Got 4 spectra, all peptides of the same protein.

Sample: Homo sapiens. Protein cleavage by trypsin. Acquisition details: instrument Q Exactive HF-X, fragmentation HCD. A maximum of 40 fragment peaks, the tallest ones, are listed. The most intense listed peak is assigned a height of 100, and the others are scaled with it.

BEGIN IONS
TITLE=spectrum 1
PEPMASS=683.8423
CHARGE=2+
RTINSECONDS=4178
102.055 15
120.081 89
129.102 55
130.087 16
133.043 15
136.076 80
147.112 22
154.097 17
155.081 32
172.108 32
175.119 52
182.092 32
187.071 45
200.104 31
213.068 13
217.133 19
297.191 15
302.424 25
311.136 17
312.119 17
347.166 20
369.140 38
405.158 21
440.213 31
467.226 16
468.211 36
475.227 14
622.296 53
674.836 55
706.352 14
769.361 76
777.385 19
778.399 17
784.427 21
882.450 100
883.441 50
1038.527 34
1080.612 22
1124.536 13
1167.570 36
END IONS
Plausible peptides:
1) QAEGVLFFQGDR: 99%
Fragment ions: [(175.119, "y1"), (347.166, "y3"), (475.227, "y4"), (622.296, "y5"), (769.361, "y6"), (882.450, "y7"), (1038.527, "y9"), (1167.570, "y10"), (200.104, "b2"), (182.092, "b2-18"), (311.136, "b3-18"), (312.119, "b3-17"), (369.140, "b4-17"), (467.226, "b5-18"), (468.211, "b5-17"), (172.108, "a2"), (674.836, "p-18^2+"), (187.071, "int(EG)"), (102.055, "imm. E"), (120.081, "imm. F")]

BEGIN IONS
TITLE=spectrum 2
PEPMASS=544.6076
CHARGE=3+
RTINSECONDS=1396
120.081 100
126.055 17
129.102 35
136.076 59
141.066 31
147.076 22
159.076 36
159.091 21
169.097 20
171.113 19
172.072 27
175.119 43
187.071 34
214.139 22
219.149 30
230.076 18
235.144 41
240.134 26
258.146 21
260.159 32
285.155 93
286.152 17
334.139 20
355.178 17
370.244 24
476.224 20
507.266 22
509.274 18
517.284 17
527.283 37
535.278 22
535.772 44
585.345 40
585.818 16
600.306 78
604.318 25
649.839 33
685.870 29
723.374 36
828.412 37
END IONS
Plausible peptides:
1) GEFVWK[+57.0215]SHKWDR: 90%
Fragment ions: [(175.119, "y1"), (476.224, "y3"), (604.318, "y4"), (828.412, "y6"), (507.266, "y7^2+"), (600.306, "y8^2+"), (649.839, "y9^2+"), (723.374, "y10^2+"), (187.071, "b2"), (334.139, "b3"), (159.076, "a2"), (120.081, "imm. F"), (159.091, "imm. W")]

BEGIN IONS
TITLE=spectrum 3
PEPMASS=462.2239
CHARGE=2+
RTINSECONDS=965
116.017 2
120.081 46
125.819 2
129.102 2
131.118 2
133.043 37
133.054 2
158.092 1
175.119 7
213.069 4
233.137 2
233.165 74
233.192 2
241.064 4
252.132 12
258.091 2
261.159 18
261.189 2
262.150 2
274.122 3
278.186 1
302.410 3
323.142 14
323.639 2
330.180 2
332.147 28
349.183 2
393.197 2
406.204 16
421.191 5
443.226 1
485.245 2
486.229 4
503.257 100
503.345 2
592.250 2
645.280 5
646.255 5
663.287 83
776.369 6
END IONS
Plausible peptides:
1) FIC[+57.0215]PGSSR: 99%
Fragment ions: [(175.119, "y1"), (262.150, "y2"), (349.183, "y3"), (406.204, "y4"), (503.257, "y5"), (252.132, "y5^2+"), (663.287, "y6"), (332.147, "y6^2+"), (776.369, "y7"), (261.159, "b2"), (421.191, "b3"), (158.092, "y1-17"), (485.245, "y5-18"), (486.229, "y5-17"), (645.280, "y6-18"), (646.255, "y6-17"), (323.142, "y6-18^2+"), (233.165, "a2"), (393.197, "a3"), (258.091, "int(C[+57.0215]P)"), (274.122, "int(IC[+57.0215])"), (120.081, "imm. F"), (133.043, "imm. C(cam)")]

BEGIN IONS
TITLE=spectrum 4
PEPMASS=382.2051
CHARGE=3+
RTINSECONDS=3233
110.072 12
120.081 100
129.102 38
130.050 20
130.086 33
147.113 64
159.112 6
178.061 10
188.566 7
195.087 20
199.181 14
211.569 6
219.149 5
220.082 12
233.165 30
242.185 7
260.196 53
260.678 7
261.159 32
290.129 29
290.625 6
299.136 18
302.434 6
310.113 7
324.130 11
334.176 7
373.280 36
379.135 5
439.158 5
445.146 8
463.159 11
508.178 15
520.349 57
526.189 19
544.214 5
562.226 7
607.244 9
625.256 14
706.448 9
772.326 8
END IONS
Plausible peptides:
1) Q[+0.9840]GHN[+0.9840]SVFLIK: 98%
Fragment ions: [(147.113, "y1"), (260.196, "y2"), (373.280, "y3"), (520.349, "y4"), (260.678, "y4^2+"), (706.448, "y6"), (324.130, "b3"), (439.158, "b4"), (220.082, "b4^2+"), (526.189, "b5"), (625.256, "b6"), (772.326, "b7"), (129.102, "y1-18"), (130.086, "y1-17"), (242.185, "y2-18"), (211.569, "b4-17^2+"), (508.178, "b5-18"), (607.244, "b6-18"), (195.087, "int(GH)"), (233.165, "int(FL-28)"), (261.159, "int(FL)"), (310.113, "int(GHN[+0.9840])"), (334.176, "int(SVF)"), (110.072, "imm. H"), (120.081, "imm. F")]

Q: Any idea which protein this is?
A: Hemopexin (HPX, P02790).

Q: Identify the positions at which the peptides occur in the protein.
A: GEFVWKSHKWDR (72-83), QGHNSVFLIK (103-112), QAEGVLFFQGDR (155-166), FICPGSSR (364-371).

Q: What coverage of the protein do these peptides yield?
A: Sequence coverage: 42/462 residues, 9%.